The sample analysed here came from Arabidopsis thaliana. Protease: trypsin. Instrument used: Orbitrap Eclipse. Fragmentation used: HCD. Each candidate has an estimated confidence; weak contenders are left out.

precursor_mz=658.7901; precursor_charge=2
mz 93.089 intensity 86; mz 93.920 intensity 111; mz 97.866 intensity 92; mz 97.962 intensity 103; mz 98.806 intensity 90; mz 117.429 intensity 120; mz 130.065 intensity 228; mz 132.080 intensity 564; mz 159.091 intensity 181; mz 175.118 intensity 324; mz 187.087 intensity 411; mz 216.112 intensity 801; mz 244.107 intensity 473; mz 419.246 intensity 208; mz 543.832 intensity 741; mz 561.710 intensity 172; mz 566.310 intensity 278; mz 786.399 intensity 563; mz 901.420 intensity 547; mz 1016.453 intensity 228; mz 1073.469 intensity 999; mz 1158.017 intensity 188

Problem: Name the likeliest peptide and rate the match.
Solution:
1. GWGDDGYFMIR, 0.99

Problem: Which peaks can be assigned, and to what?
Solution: y1 +R (175.12), y3 +MI (419.25), y4 +F (566.31), y6 +GY (786.40), y7 +D (901.42), y8 +D (1016.45), y9 +G (1073.47), b2 +GW (244.11), a2 (216.11), W immonium (159.09)

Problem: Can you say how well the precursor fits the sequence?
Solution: m/z (calc) = 658.7901; error = +0.1 ppm.

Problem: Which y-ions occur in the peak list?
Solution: y1, y3, y4, y6, y7, y8 and y9.